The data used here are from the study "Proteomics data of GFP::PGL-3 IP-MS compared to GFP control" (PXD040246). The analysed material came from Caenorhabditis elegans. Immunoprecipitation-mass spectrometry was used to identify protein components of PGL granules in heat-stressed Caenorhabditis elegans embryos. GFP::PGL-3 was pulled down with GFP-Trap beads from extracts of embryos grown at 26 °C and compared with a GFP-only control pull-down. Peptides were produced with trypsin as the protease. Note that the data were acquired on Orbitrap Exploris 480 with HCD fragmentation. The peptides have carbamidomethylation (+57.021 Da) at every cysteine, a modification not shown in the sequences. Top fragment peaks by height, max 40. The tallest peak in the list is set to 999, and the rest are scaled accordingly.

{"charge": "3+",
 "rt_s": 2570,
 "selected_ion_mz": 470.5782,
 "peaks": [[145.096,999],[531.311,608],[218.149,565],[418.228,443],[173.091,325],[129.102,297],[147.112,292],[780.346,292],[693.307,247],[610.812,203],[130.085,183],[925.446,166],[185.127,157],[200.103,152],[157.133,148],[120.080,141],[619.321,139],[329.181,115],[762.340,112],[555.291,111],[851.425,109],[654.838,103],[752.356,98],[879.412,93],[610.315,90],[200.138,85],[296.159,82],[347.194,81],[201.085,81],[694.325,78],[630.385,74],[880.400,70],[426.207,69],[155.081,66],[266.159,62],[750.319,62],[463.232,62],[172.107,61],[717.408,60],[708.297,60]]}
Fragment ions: {"147.112": "y1", "218.149": "y2", "347.194": "y3", "418.228": "y4", "531.311": "y5", "266.159": "y5++", "630.385": "y6", "717.408": "y7", "463.232": "y9++", "555.291": "y11++", "619.321": "y12++", "654.838": "y13++", "173.091": "b2", "780.346": "b8", "879.412": "b9", "129.102": "y1-H2O", "130.085": "y1-NH3", "200.138": "y2-H2O", "329.181": "y3-H2O", "610.315": "y12-H2O++", "610.812": "y12-NH3++", "155.081": "b2-H2O", "762.340": "b8-H2O", "145.096": "a2", "752.356": "a8", "851.425": "a9", "157.133": "int(AI-CO)", "172.107": "int(AQ-CO)", "185.127": "int(AI)", "200.103": "int(AQ)", "201.085": "int(AE)"}
Peptide: TAQAIADSVLAEAK plus a sodium ion in place of a proton (+21.982 Da), site not determined
Match confidence: 0.90
Protein match: Protein disulfide-isomerase A6 homolog (pdi-6, Q11067)